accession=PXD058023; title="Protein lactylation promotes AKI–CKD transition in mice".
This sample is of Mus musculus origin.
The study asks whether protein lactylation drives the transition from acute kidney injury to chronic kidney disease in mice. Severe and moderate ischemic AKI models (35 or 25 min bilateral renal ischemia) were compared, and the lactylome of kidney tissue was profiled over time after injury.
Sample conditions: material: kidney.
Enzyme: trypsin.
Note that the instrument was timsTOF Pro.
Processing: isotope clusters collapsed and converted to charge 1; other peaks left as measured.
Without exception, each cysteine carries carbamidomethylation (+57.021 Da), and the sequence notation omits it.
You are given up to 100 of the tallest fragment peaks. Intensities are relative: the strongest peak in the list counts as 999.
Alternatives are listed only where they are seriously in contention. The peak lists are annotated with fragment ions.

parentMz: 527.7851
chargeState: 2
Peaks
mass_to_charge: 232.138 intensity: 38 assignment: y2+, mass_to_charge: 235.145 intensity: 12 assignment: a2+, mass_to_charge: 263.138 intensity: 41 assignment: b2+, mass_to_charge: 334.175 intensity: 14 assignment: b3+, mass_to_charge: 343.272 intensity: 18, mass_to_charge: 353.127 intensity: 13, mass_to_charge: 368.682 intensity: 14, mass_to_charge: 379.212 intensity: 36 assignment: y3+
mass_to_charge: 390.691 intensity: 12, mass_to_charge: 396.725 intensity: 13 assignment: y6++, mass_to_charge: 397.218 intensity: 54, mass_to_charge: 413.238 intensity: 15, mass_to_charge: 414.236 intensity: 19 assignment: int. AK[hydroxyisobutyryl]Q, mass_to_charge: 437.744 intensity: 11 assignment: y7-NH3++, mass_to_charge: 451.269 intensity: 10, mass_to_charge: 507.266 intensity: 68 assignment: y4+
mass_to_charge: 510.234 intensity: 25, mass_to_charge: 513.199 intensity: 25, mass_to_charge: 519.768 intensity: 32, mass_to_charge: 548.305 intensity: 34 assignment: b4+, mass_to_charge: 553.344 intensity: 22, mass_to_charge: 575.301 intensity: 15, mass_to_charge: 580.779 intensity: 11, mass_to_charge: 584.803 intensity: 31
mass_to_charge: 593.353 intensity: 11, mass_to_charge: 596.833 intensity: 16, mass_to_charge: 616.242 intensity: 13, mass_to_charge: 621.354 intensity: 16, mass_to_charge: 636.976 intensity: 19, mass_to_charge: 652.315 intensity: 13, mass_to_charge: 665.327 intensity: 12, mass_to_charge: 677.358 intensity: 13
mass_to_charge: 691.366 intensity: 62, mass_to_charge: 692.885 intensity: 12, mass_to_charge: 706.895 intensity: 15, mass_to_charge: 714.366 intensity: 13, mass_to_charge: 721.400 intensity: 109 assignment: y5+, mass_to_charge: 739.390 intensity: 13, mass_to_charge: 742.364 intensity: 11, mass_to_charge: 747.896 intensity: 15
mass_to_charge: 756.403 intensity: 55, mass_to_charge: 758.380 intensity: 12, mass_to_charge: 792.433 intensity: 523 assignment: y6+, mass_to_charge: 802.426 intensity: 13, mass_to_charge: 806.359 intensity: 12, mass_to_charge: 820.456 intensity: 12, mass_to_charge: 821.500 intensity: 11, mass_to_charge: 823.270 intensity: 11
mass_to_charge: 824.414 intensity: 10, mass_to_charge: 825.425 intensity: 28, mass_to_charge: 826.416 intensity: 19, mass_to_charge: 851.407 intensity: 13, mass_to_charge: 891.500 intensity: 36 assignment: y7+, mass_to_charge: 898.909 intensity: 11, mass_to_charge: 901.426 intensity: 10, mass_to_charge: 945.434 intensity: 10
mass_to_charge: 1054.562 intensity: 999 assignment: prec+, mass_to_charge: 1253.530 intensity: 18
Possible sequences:
- YVAK[hydroxyisobutyryl]QFGR (prob. 0.90)
Mass error: -4.8 ppm
Matched intensity: 71%
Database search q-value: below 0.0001
Protein: Large ribosomal subunit protein mL64 (Gadd45gip1, Q9CR59)
Location: 56-63
Residues whose order the peaks leave open: G7-R8